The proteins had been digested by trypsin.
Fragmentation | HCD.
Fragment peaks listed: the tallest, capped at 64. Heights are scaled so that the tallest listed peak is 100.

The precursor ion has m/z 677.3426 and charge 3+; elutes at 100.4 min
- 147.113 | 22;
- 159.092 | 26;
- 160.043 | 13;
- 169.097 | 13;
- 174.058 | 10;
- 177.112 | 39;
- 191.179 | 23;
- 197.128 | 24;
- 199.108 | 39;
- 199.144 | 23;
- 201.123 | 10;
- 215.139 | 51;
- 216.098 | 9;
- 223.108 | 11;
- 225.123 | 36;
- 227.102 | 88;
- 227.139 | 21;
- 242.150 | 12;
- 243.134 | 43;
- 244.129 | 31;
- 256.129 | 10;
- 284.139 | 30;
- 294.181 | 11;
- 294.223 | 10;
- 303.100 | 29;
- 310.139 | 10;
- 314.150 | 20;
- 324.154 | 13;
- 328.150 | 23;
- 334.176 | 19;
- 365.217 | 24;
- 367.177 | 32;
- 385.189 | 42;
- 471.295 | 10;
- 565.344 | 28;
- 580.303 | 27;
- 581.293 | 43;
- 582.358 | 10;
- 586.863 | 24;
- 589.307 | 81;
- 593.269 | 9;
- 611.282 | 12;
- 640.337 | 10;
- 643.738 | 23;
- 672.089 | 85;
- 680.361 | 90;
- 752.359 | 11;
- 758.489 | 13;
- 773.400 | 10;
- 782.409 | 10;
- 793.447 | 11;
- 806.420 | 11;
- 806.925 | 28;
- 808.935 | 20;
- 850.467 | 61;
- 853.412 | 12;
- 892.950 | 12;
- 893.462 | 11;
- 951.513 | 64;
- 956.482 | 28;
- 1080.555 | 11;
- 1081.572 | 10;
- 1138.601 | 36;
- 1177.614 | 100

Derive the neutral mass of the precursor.
The m/z less the proton mass (1.00728), all multiplied by 3, is 2029.006 Da.

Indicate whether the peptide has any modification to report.
Yes, it is modified: acetylation on the N-terminus.

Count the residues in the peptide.
Peptide length = 18 residues.

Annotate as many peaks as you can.
147.113 (y1), 294.181 (y2), 365.217 (y3), 581.293 (y5), 680.361 (y6), 793.447 (y7), 850.467 (y8), 951.513 (y9), 1080.555 (y10), 1177.614 (y11), 589.307 (y11++), 243.134 (b2), 752.359 (b6), 853.412 (b7), 580.303 (y11-H2O++), 225.123 (b2-H2O), 215.139 (a2), 199.108 (internal TP), 201.123 (internal VT), 227.102 (internal PE), 284.139 (internal PW), 310.139 (internal TPE-H2O), 324.154 (internal PEP), 328.150 (internal TPE), 367.177 (internal PWT-H2O), 385.189 (internal PWT), 611.282 (internal PEPWT), 159.092 (immonium W)

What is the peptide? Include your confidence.
(ac)-LSPEPWTPETGLVTDAFK - very strong

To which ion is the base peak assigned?
At m/z 1177.614 the ion is y11, which denotes the last 11 residues (PETGLVTDAFK), charge 1+.

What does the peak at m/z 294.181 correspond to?
m/z 294.181 is assigned as y2, that is, the last 2 residues (FK), charge 1+.